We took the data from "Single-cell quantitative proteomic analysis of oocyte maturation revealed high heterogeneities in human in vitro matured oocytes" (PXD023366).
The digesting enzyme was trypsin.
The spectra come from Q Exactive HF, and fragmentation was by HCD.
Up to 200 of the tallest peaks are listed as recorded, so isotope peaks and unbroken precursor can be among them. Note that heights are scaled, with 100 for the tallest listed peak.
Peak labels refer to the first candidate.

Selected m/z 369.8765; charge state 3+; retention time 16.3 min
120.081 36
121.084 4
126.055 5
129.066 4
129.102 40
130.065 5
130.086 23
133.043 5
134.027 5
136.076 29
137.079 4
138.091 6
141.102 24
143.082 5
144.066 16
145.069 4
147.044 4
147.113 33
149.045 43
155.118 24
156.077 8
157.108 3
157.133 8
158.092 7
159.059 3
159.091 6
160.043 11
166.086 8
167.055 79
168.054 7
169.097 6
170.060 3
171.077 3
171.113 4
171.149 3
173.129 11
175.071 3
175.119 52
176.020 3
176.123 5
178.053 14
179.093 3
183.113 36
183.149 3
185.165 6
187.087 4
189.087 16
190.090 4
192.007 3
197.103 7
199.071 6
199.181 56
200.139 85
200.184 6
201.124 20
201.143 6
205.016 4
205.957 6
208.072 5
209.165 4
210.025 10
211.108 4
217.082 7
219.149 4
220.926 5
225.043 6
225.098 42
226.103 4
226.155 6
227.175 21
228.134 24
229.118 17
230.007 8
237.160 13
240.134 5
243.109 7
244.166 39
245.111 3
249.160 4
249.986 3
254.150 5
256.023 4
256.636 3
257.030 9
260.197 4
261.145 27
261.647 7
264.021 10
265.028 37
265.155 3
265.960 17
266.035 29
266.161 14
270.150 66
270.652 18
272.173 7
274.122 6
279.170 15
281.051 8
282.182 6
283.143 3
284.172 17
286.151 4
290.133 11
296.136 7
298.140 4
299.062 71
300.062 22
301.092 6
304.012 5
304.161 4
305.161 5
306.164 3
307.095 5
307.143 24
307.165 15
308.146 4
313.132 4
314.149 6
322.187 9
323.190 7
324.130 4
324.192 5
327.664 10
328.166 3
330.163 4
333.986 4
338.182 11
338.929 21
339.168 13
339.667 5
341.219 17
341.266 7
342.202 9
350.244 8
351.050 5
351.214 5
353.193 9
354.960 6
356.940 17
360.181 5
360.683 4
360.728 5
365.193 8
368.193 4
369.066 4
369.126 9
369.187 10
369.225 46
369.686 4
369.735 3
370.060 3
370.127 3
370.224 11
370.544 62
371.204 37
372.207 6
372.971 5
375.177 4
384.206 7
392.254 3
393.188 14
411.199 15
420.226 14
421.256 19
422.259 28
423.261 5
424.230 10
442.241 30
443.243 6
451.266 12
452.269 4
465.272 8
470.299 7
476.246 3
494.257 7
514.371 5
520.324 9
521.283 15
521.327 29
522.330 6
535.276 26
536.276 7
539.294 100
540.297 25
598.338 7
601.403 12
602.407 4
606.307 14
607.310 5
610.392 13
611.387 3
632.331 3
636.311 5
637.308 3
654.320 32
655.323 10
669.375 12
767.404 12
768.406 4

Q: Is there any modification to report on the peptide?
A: Modifications to report: none.

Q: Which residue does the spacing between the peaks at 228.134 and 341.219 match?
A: The residue matching the gap of 113.085 is leucine or isoleucine (L/I), residue mass 113.084.

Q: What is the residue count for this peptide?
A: Peptide length = 10 residues.

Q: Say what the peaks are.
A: y1-18 129.102, y1-17 130.086, y1 147.113, a2 200.139, a2 13C 201.143, b2-17 211.108, b2 228.134, y5-18^2 261.145, y5-18^2 13C 261.647, y2-18 266.161, y5^2 270.150, y5^2 13C 270.652, y2 284.172, int. ASH 296.136, y6^2 327.664, y6^2 13C 328.166, b3 341.219, int. LLD 342.202, y3-18 353.193, y7^2 384.206, int. PASH 393.188, y4-18 424.230, y4 442.241, y4 13C 443.243, y5-18 521.283, y5 539.294, y5 13C 540.297, y6-18 636.311, y6 654.320, y6 13C 655.323, y7 767.404, y7 13C 768.406

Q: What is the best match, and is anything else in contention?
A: NLLLDPASHK (0.99)

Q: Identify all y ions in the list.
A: y1, y2, y4, y5, y6 and y7.

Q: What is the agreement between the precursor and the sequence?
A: The m/z calculates to 369.8767, so the error is -0.7 ppm.